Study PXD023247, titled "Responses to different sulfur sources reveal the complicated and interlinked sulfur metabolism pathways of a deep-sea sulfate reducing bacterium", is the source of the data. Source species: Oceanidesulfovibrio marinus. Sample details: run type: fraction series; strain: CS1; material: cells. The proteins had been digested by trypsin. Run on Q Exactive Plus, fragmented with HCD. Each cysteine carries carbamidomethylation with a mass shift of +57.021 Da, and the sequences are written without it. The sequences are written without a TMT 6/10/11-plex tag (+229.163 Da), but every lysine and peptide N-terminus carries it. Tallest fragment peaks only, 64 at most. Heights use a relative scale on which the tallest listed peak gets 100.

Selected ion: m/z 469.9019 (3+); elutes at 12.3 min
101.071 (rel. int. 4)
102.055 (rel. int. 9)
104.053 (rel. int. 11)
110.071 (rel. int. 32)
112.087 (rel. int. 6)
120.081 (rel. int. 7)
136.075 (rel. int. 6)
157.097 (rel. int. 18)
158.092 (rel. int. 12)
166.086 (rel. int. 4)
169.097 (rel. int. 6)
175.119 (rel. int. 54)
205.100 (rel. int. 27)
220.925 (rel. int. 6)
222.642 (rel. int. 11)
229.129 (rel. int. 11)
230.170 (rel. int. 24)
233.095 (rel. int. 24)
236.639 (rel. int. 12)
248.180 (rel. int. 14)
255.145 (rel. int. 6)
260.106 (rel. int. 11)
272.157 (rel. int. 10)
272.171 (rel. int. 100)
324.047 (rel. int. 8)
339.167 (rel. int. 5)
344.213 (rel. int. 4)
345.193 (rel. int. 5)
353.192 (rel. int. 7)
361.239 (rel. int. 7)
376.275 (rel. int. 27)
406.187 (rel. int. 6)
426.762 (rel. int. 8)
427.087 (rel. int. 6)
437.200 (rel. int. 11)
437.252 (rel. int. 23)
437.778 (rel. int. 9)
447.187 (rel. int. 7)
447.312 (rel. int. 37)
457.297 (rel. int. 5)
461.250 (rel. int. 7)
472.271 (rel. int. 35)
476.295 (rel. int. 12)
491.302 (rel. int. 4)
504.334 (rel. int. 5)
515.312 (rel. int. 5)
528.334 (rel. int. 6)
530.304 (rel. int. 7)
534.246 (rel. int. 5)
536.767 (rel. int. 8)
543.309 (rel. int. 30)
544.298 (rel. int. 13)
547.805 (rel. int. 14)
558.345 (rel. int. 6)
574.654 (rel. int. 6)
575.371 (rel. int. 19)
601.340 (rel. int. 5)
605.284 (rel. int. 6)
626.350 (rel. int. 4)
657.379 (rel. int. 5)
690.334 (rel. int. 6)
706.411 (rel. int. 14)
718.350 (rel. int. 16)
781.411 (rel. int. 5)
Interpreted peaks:
m/z 175.119: y1 +R
m/z 272.171: y2 +P
m/z 718.350: y6
m/z 344.213: b1 +N
m/z 472.271: b2 +Q
m/z 543.309: b3 +A
m/z 158.092: y1-NH3
m/z 255.145: y2-NH3
m/z 626.350: b4-CH4SO
m/z 515.312: a3
m/z 447.187: internal PAYD
m/z 101.071: immonium Q
m/z 104.053: immonium M
m/z 112.087: immonium R-NH3
m/z 136.075: immonium Y
m/z 230.170: whole tag
Sequence: NQAM[Oxidation]PAYDPR (99%)
Monoisotopic mass: 1406.6815 Da
Precursor mass error: +1.7 ppm
Organism: Oceanidesulfovibrio marinus
Stretches of unproven order: P5-D8
Likely co-fragmented peptide: VQAEM[Oxidation]AQACR (3+), giving y3 406.187, b2 457.297, b3 528.334, y4 534.246, y5 605.284, b4 657.379